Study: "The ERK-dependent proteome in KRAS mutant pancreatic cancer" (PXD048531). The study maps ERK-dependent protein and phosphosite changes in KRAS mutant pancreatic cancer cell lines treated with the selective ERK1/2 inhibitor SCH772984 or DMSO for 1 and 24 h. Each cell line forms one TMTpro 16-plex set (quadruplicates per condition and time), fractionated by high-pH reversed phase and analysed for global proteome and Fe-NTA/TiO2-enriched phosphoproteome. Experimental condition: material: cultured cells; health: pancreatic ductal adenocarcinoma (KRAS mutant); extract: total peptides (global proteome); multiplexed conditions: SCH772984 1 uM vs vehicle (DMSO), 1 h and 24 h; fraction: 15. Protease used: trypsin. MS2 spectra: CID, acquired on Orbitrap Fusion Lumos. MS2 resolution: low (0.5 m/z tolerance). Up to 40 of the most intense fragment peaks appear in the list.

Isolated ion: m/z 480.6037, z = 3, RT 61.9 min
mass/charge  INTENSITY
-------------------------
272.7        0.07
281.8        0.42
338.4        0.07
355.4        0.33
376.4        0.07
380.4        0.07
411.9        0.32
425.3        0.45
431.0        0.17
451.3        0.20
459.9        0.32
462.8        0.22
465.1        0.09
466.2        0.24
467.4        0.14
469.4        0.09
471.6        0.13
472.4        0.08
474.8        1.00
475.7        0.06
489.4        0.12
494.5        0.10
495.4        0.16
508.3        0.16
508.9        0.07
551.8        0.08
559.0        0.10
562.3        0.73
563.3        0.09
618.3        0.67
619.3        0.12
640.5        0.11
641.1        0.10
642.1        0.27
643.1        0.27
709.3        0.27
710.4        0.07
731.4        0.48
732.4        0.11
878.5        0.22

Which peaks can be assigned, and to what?
  425.3 y3
  562.3 y4
  281.8 y4^2
  709.3 y5
  355.4 y5^2
  411.9 y6^2
  376.4 b1
  489.4 b2
  618.3 b3
  731.4 b4
  878.5 b5
  508.3 b6^2
  551.8 b7^2
  272.7 y4-H2O^2
  474.8 p-H2O^3
  563.3 y4 iso1
  619.3 b3 iso1
  710.4 y5 iso1
  732.4 b4 iso1

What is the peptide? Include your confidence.
[+304.2071]-AIELFHSYR
Certainty: confident, 99%

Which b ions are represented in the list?
b1, b2, b3, b4, b5, b6 and b7.